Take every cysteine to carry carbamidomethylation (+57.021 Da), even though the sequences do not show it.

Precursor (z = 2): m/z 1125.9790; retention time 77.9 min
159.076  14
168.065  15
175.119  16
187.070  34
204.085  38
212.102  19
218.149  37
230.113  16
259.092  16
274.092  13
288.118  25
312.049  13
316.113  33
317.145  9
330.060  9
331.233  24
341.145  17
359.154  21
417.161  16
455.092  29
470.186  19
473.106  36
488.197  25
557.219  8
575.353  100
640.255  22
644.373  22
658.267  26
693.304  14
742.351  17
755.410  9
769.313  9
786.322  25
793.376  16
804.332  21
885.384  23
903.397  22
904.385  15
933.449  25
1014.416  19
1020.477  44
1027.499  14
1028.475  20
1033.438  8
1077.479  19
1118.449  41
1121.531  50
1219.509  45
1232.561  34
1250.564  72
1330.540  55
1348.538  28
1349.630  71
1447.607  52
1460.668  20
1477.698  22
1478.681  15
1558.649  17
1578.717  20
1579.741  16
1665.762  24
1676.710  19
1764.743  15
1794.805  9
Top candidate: ATGEESTQVETSCES[+79.9663]PFLAK, very high
Elemental formula: C90H144N23O40PS; Monoisotopic mass: 2249.9399 Da; Mass error: +1.6 ppm; Explained intensity: 73%
Peak labels:
- internal TG, 159.076
- internal GE, 187.070
- b3-H2O, 212.102
- y2, 218.149
- b3, 230.113
- internal EE, 259.092
- internal TGE, 288.118
- internal GEE, 316.113
- internal STQ, 317.145
- y3, 331.233
- b4-H2O, 341.145
- b4, 359.154
- internal TGEE, 417.161
- b5-H2O, 470.186
- b5, 488.197
- b6-H2O, 557.219
- y5, 575.353
- y6-H3PO4, 644.373
- b7-H2O, 658.267
- y6, 742.351
- b8-H2O, 786.322
- b8, 804.332
- b9-H2O, 885.384
- b9, 903.397
- y8-H3PO4, 933.449
- y9-H3PO4, 1020.477
- y9, 1118.449
- y10-H3PO4, 1121.531
- y10, 1219.509
- y11-H3PO4, 1250.564
- y11-H2O, 1330.540
- y11, 1348.538
- y12-H3PO4, 1349.630
- y12, 1447.607
- y13-H3PO4, 1477.698
- y13-NH3, 1558.649
- y14-H3PO4, 1578.717
- y15-H3PO4, 1665.762
- y14, 1676.710
- y16-H3PO4, 1794.805

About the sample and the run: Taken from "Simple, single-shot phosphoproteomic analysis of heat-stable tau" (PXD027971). Organisms in this study: Macaca mulatta and Rattus norvegicus. The study develops an antibody-free, single-shot LC-MS/MS method to profile phosphorylation across the whole heat-stable tau protein, first in young versus aged rat frontal cortex and then in rhesus macaque prefrontal cortex. Macaques of different ages, young (<18 years) and aged (>18 years), including an aged animal with known low tau phosphorylation, were analysed. Each sample was run as total lysate and after TiO2 phosphopeptide enrichment, using either DTT or TCEP reduction. Sample conditions: material: dorsolateral prefrontal cortex; time: 25.3 years of age; age group: aged; extract: heat-stable fraction, TiO2 phosphopeptide enrichment. The peptides result from digestion with trypsin. Which instrument? Q Exactive.